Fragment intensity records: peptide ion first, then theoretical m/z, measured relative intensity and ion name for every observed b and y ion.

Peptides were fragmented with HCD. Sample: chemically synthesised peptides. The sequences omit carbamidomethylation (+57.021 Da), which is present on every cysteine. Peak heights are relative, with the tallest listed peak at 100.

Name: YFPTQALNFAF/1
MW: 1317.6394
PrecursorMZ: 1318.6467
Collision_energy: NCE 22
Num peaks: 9
637.298 7 b_5
682.356 4 y_6
708.335 23 b_6
810.414 9 y_7
821.419 31 b_7
935.462 24 b_8
1008.515 100 y_9
1082.531 68 b_9
1153.568 71 b_10

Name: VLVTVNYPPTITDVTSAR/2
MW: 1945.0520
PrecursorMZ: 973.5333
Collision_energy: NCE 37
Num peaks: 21
175.119 4 y_1
213.160 27 b_2
246.156 1 y_2
312.228 7 b_3
333.188 3 y_3
413.276 7 b_4
434.236 4 y_4
530.785 3 y_10(2+)
533.304 25 y_5
579.312 15 y_11(2+)
648.331 4 y_6
749.379 6 y_7
789.451 2 b_7
862.463 4 y_8
963.511 4 y_9
1060.563 18 y_10
1157.616 100 y_11
1320.679 15 y_12
1434.722 20 y_13
1533.791 4 y_14
1634.838 2 y_15

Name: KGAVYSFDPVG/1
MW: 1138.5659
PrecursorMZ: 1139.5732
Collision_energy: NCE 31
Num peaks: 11
257.161 5 b_3
272.160 17 y_3
356.229 22 b_4
387.187 4 y_4
519.293 24 b_5
606.325 12 b_6
753.393 18 b_7
784.351 3 y_7
868.420 100 b_8
965.473 2 b_9
1064.541 9 b_10

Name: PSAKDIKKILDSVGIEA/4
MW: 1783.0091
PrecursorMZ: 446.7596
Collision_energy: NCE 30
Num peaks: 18
185.092 5 b_2
219.098 3 y_2
256.129 6 b_3
384.224 5 b_4
432.922 2 b_12(3+)
434.766 1 b_8(2+)
484.952 9 b_14(3+)
491.308 2 b_9(2+)
499.251 11 b_5
547.850 5 b_10(2+)
605.364 3 b_11(2+)
612.335 7 b_6
648.880 10 b_12(2+)
698.414 6 b_13(2+)
726.925 100 b_14(2+)
740.430 3 b_7
783.467 10 b_15(2+)
981.609 1 b_9

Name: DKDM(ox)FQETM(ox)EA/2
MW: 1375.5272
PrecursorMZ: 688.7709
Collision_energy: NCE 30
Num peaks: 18
219.098 45 y_2
244.129 39 b_2
359.156 45 b_3
366.133 100 y_3
391.163 16 b_6(2+)
455.684 11 b_7(2+)
467.181 68 y_4
506.192 89 b_4
579.726 26 b_9(2+)
596.223 16 y_5
644.247 8 b_10(2+)
653.260 82 b_5
724.282 13 y_6
781.319 76 b_6
871.350 8 y_7
910.361 87 b_7
1011.409 61 b_8
1158.444 39 b_9

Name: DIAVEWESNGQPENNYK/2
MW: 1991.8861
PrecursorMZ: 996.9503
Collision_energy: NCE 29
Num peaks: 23
147.113 4 y_1
229.118 26 b_2
300.155 67 b_3
310.176 6 y_2
399.224 18 b_4
424.219 7 y_3
528.266 15 b_5
538.262 13 y_4
667.305 3 y_5
714.346 8 b_6
733.321 3 y_12(2+)
764.357 100 y_6
843.388 7 b_7
892.416 3 y_7
930.420 3 b_8
949.437 15 y_8
1063.480 9 y_9
1101.485 4 b_10
1150.512 26 y_10
1229.543 2 b_11
1279.555 19 y_11
1465.634 17 y_12
1594.677 13 y_13

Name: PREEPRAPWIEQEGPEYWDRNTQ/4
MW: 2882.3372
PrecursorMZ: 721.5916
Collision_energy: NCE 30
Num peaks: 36
147.076 26 y_1
248.124 9 y_2
254.161 4 b_2
362.167 2 y_3
383.204 4 b_3
410.191 6 y_6(2+)
418.722 2 b_7(2+)
454.570 3 b_11(3+)
491.723 3 y_7(2+)
497.256 1 b_12(3+)
512.246 13 b_4
518.268 13 y_4
540.271 4 b_13(3+)
559.278 2 b_14(3+)
560.288 20 b_9(2+)
604.770 18 y_9(2+)
616.830 40 b_10(2+)
633.295 47 y_5
634.643 1 b_16(3+)
681.352 53 b_11(2+)
745.381 39 b_12(2+)
751.024 3 b_18(3+)
809.902 48 b_13(2+)
819.374 63 y_6
838.413 100 b_14(2+)
841.400 4 b_20(3+)
879.414 11 b_21(3+)
913.097 11 b_22(3+)
929.435 2 y_22(3+)
951.461 61 b_16(2+)
982.438 32 y_7
1032.992 15 b_17(2+)
1111.480 9 y_8
1208.533 8 y_9
1265.555 4 y_10
1394.597 1 y_11

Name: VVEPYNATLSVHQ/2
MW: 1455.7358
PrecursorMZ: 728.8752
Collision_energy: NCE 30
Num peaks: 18
147.076 10 y_1
199.144 100 b_2
284.135 50 y_2
328.187 21 b_3
383.204 10 y_3
425.239 2 b_4
470.236 36 y_4
516.759 2 y_9(2+)
565.285 78 y_10(2+)
583.320 24 y_5
588.303 1 b_5
629.807 5 y_11(2+)
684.367 35 y_6
755.405 24 y_7
869.448 31 y_8
1032.511 15 y_9
1129.564 60 y_10
1258.606 13 y_11

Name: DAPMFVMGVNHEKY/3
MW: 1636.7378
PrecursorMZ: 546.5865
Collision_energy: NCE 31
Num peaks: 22
182.081 70 y_1
187.071 60 b_2
284.124 19 b_3
288.642 9 y_4(2+)
310.176 33 y_2
345.664 14 y_5(2+)
395.198 12 y_6(2+)
423.709 14 y_7(2+)
439.219 14 y_3
489.229 53 y_8(2+)
538.763 42 y_9(2+)
576.278 23 y_4
612.298 100 y_10(2+)
677.818 53 y_11(2+)
690.321 28 y_5
726.344 44 y_12(2+)
789.389 7 y_6
846.410 60 y_7
977.451 72 y_8
1076.519 26 y_9
1223.588 21 y_10
1354.628 5 y_11

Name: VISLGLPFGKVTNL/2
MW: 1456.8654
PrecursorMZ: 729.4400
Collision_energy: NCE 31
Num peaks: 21
132.102 2 y_1
213.160 25 b_2
246.145 8 y_2
300.192 19 b_3
347.193 3 y_3
413.276 1 b_4
438.253 8 y_8(2+)
446.261 1 y_4
470.297 31 b_5
574.356 3 y_5
583.381 7 b_6
631.377 14 y_6
778.446 4 y_7
875.499 100 y_8
988.583 7 y_9
1012.619 1 b_10
1045.604 15 y_10
1111.687 5 b_11
1158.688 4 y_11
1212.735 3 b_12
1245.720 14 y_12

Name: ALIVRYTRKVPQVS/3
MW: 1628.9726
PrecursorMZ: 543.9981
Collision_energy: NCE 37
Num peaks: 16
106.050 13 y_1
185.128 19 b_2
205.118 13 y_2
298.213 5 b_3
430.230 3 y_4
487.301 5 b_8(2+)
551.348 26 b_9(2+)
553.382 1 b_5
600.882 24 b_10(2+)
649.409 11 b_11(2+)
666.891 3 y_11(2+)
713.438 100 b_12(2+)
723.433 9 y_12(2+)
762.972 3 b_13(2+)
779.975 3 y_13(2+)
973.594 2 b_8

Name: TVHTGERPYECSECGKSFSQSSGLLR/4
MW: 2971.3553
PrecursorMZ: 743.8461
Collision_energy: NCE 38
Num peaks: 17
175.119 48 y_1
201.123 9 b_2
288.203 6 y_2
338.182 34 b_3
401.287 3 y_3
439.230 5 b_4
458.309 14 y_4
545.341 32 y_5
632.373 78 y_6
713.859 5 y_13(2+)
760.431 37 y_7
845.385 5 y_22(3+)
847.463 100 y_8
879.067 8 y_23(3+)
994.532 54 y_9
1081.564 91 y_10
1266.680 9 y_12

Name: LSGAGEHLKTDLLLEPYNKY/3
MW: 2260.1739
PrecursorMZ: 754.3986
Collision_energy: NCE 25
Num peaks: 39
182.081 12 y_1
201.123 21 b_2
258.145 2 b_3
310.176 14 y_2
329.182 7 b_4
342.671 12 y_5(2+)
407.193 2 y_6(2+)
424.219 10 y_3
447.246 2 b_9(2+)
463.735 2 y_7(2+)
497.769 2 b_10(2+)
555.283 24 b_11(2+)
587.282 5 y_4
611.825 45 b_12(2+)
652.305 7 b_7
668.367 79 b_13(2+)
684.335 100 y_5
724.909 52 b_14(2+)
748.903 2 y_12(2+)
765.389 10 b_8
789.430 64 b_15(2+)
805.445 2 y_13(2+)
813.378 31 y_6
837.957 5 b_16(2+)
873.975 7 y_14(2+)
893.484 5 b_9
919.488 7 b_17(2+)
926.462 36 y_7
967.007 12 y_16(2+)
976.510 12 b_18(2+)
1031.036 26 y_18(2+)
1039.546 12 y_8
1040.557 12 b_19(2+)
1074.552 29 y_19(2+)
1109.559 5 b_11
1152.630 2 y_9
1222.643 7 b_12
1335.727 5 b_13
1577.853 2 b_15

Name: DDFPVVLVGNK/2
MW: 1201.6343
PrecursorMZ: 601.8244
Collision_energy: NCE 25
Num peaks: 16
231.061 18 b_2
318.177 10 y_3
378.130 12 b_3
413.263 68 y_8(2+)
417.246 8 y_4
475.182 4 b_4
486.797 31 y_9(2+)
530.330 11 y_5
574.251 2 b_5
629.398 15 y_6
673.319 3 b_6
728.466 12 y_7
786.403 2 b_7
825.519 100 y_8
885.472 1 b_8
972.588 6 y_9